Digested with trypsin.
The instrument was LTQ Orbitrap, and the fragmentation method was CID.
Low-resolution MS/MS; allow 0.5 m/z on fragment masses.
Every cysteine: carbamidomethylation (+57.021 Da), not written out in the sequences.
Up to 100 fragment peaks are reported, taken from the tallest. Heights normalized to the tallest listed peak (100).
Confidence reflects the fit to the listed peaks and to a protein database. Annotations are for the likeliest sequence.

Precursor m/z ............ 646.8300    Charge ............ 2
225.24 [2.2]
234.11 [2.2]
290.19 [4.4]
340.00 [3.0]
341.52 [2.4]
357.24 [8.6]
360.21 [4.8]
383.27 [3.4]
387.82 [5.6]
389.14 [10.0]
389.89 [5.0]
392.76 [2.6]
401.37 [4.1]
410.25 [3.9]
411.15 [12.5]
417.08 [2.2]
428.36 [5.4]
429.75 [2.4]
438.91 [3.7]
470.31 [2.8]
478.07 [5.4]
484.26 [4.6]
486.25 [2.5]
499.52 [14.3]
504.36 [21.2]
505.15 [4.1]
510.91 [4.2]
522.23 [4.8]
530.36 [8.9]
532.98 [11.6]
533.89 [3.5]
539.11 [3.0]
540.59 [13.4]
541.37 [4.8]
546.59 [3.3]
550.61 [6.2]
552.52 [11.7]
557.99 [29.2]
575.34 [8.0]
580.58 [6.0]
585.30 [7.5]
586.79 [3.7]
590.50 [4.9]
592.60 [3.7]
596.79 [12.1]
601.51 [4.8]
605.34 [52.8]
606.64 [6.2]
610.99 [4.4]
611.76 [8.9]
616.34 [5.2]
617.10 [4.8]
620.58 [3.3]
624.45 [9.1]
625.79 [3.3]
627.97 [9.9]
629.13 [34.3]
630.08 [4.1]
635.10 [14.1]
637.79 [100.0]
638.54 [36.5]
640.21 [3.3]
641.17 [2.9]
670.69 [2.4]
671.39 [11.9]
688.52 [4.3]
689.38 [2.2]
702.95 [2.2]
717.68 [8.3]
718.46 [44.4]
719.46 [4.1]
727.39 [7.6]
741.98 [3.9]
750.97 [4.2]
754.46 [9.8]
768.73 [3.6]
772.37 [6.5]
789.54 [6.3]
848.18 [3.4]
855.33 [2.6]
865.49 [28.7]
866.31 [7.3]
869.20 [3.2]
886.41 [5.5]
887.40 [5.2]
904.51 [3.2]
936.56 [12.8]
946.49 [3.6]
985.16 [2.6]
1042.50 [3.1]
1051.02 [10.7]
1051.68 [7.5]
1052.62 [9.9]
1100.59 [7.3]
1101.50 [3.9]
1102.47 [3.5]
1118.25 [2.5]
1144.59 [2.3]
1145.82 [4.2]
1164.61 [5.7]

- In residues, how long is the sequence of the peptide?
  It has 11 residues.

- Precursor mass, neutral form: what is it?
  First m/z − 1.00728, then × 2: 1291.645 Da.

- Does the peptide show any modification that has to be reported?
  No, there is none to report.

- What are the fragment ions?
  290.19 = y2, 389.14 = y3, 504.36 = y4, 605.34 = y5, 718.46 = y6, 865.49 = y7, 936.56 = y8, 1164.61 = y10, 357.24 = b3, 428.36 = b4, 575.34 = b5, 688.52 = b6, 789.54 = b7, 904.51 = b8, 486.25 = y4-18, 225.24 = b2-17, 410.25 = b4-18, 411.15 = b4-17, 671.39 = b6-17, 886.41 = b8-18, 1100.59 = b10-18, 637.79 = precursor-18^2, 689.38 = b6 iso1, 719.46 = y6 iso1, 866.31 = y7 iso1

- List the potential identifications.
  QLDAFLTDVDR (confidence 99%)

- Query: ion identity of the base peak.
  The annotation at m/z 637.79 is precursor-18^2, which stands for the whole peptide after loss of water.